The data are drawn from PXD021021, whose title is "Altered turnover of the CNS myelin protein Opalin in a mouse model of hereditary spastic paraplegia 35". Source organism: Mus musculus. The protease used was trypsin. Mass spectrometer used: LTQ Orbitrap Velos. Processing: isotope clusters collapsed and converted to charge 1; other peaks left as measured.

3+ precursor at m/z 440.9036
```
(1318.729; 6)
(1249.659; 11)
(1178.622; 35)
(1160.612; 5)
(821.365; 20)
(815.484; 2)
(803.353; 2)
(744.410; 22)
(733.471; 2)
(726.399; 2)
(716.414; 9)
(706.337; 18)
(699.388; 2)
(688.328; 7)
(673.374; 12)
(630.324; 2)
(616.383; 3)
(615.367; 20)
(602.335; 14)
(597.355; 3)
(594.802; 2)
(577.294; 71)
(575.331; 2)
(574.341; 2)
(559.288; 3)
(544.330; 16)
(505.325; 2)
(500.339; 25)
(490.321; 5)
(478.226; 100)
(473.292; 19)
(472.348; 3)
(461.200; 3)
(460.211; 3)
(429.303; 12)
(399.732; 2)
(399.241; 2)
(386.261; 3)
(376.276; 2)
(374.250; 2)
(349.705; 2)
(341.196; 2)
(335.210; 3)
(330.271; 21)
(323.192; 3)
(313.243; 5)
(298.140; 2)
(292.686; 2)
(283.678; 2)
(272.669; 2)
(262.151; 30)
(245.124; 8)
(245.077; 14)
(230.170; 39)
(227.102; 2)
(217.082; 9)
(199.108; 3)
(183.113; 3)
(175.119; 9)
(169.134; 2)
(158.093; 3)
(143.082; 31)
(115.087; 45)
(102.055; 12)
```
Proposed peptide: AAK[+229.1629]DEVSESR (99%)
Modifications: a TMT 6/10/11-plex tag on K3
Formula: C51[13C]4H94N15[15N]O21
Monoisotopic mass: 1319.6884 Da
Error: +0.4 ppm
Cleavages seen: 8 of 9
Measured neutral mass: 1319.689 Da
Residues the ladder does not order: S7-E8
Identified fragments:
y4: 478.226
y5: 577.294
a2: 115.087
intact tag: 230.170
y8: 1178.622
b2: 143.082
y2: 262.151
b3: 500.339
b5: 744.410
y7: 821.365
b4: 615.367
internal K[+229.1629]D: 473.292
y6: 706.337
internal AK[+229.1629]D: 544.330
internal K[+229.1629]DE: 602.335
internal DE: 245.077
internal AK[+229.1629]DE: 673.374
imm(E): 102.055
internal AK[+229.1629]: 429.303
y9: 1249.659
internal SE: 217.082
a5: 716.414
y1: 175.119
y2-NH3: 245.124
y6-H2O: 688.328
y8-H2O: 1160.612
b4-H2O: 597.355
y4-H2O: 460.211
y4-NH3: 461.200
a3: 472.348
y1-NH3: 158.093
y5-H2O: 559.288
y7-H2O: 803.353
b5-H2O: 726.399